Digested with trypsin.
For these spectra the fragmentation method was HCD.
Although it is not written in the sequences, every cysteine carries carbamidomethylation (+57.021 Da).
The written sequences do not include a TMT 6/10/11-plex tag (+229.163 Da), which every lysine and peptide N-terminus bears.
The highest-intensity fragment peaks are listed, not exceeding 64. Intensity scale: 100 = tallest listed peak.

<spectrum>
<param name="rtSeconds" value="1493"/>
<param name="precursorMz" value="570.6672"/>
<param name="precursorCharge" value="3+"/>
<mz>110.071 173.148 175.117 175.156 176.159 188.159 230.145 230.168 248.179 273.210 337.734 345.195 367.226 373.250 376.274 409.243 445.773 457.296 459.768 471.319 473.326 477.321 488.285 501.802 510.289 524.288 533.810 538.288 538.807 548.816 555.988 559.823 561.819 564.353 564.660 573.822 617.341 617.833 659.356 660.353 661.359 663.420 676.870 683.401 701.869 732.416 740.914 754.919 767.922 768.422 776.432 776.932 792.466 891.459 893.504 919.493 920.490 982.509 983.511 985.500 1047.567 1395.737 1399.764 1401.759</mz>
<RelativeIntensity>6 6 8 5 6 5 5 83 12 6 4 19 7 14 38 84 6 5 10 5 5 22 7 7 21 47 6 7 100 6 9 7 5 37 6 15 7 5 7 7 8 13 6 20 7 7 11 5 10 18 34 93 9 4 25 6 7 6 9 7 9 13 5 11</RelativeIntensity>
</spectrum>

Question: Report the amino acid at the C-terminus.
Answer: Lysine (K)

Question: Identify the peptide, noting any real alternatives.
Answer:
1. DKDTEVSTK - 0.99

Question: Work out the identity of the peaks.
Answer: 230.168 (intact tag), 345.195 (b1), 376.274 (y1), 409.243 (b3 2+), 459.768 (b4 2+), 477.321 (y2), 524.288 (b5 2+), 564.353 (y3), 564.660 (precursor-H2O 3+), 573.822 (b6 2+), 617.341 (b7 2+), 663.420 (y4), 683.401 (y8 2+), 792.466 (y5), 893.504 (y6), 1047.567 (b5)

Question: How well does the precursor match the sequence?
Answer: The mass error is -1.0 ppm, as the calculated m/z is 570.6678.

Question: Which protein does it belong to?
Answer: Reticulon-1 (Rtn1, Q8K0T0, Mus musculus), residues 224 to 232.

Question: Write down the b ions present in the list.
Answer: b1, b3, b4, b5, b6 and b7.